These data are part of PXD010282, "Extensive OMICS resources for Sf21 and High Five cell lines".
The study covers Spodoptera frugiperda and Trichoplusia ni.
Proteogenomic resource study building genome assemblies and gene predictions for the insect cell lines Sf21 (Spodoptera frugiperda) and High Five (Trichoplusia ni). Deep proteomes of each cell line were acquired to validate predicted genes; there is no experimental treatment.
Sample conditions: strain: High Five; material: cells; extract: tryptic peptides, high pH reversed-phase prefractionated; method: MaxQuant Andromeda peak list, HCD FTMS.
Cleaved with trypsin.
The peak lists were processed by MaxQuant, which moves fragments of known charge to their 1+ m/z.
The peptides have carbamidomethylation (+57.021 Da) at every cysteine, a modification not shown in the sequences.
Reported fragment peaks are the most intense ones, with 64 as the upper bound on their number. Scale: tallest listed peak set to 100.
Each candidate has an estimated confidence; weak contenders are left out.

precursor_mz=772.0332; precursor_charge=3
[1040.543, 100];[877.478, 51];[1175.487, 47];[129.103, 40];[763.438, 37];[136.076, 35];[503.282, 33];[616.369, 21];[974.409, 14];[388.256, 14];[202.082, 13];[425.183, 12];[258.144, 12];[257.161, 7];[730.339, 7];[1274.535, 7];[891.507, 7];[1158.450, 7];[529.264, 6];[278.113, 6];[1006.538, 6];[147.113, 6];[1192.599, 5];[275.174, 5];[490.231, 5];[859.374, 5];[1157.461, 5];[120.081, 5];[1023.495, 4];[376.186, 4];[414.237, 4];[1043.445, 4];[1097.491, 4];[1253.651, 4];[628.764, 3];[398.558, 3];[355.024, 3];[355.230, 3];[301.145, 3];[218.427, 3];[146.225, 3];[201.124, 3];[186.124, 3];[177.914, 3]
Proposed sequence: GVKEDSNEDSNVYNFIDLQK
Probability: 0.99
Chemical formula: C99H152N26O38
Cleavages seen: 15 of 19
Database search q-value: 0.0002
Protein: Probable RNA polymerase II nuclear localization protein SLC7A6OS (LOC113501196, A0A7E5WBH8)
Protein positions: 98-117
Species: Trichoplusia ni
Precursor neutral mass: 2313.078 Da
Order taken from the database: G1-E4, S6-N7
Peak labels: 147.113 [y1] | 275.174 [y2] | 388.256 [y3] | 503.282 [y4] | 616.369 [y5] | 763.438 [y6] | 877.478 [y7] | 1040.543 [y8] | 1253.651 [y10] | 414.237 [b4] | 529.264 [b5] | 730.339 [b7] | 859.374 [b8] | 974.409 [b9] | 1175.487 [b11] | 1274.535 [b12] | 257.161 [y2-H2O] | 258.144 [y2-NH3] | 1043.445 [b10-H2O] | 1157.461 [b11-H2O] | 1158.450 [b11-NH3] | 129.103 [a2] | 202.082 [internal SN] | 278.113 [internal YN] | 376.186 [internal FID] | 425.183 [internal YNF] | 490.231 [internal NFID] | 120.081 [imm. F] | 136.076 [imm. Y]